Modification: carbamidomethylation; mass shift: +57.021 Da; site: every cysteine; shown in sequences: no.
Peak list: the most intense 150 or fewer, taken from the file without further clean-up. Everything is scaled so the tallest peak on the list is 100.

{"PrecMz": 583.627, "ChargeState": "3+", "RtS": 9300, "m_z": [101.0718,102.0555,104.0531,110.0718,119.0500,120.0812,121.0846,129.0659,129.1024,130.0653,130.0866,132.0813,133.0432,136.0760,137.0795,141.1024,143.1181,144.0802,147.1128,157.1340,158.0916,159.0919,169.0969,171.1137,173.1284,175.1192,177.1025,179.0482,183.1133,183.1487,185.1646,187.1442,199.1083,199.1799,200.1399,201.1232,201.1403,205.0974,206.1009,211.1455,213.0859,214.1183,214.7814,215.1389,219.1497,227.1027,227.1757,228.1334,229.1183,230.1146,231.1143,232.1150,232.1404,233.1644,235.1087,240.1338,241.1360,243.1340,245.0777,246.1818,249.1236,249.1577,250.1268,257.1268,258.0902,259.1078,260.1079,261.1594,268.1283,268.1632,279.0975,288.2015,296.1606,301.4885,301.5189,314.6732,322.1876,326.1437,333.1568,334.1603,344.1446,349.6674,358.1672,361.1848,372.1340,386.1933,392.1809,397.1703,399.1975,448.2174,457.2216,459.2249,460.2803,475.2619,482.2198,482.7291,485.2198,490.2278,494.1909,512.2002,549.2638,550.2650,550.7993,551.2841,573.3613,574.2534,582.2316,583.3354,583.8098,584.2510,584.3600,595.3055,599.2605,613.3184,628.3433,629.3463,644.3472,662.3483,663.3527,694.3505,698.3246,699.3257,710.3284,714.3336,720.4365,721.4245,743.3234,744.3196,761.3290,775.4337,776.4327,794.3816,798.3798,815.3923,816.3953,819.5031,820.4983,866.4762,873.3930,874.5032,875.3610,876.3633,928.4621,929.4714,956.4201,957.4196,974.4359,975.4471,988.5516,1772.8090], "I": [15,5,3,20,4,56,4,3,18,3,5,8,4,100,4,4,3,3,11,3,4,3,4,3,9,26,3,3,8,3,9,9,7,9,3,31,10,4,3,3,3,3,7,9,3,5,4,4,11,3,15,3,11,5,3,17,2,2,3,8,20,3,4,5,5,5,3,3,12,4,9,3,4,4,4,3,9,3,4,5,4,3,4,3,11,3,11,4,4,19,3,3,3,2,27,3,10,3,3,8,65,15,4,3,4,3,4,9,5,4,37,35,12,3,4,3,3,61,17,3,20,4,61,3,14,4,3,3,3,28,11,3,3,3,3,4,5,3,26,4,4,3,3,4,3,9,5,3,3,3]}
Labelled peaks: y1 at 175.1192 | y2 at 232.1404 | y3 at 361.1848 | y4 at 448.2174 | y5 at 549.2638 | y6 at 662.3483 | y7 at 775.4337 | y8 at 874.5032 | y9 at 988.5516 | b6 at 761.3290 | b8 at 974.4359 | y1-NH3 at 158.0916 | b2-H2O at 259.1078 | b6-H2O at 743.3234 | b8-H2O at 956.4201 | b8-NH3 at 957.4196 | a1 at 102.0555 | a2 at 249.1236 | internal-PCN at 372.1340 | internal-PCNI at 485.2198 | internal-PCNIN at 599.2605 | immonium F at 120.0812 | immonium C(cam) at 133.0432 | immonium F M+1 at 121.0846 | a2 M+1 at 250.1268 | y5 M+1 at 550.2650 | y6 M+1 at 663.3527 | y7 M+1 at 776.4327 | b8 M+1 at 975.4471
Sequence: EFPCNINVLITSEGR
Estimated probability: 0.99
PTMs: only the fixed ones; Formula: C75H121N21O25S; Calculated monoisotopic mass: 1747.8563 Da; Cleavages seen: 9 of 14; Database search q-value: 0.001; Cleavage: one end was not made by the enzyme

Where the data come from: Recorded for this sample: organism: Gallus gallus; fraction: high-pH fraction 7. The digestion used trypsin. Fragmentation by HCD; spectra measured on Q Exactive.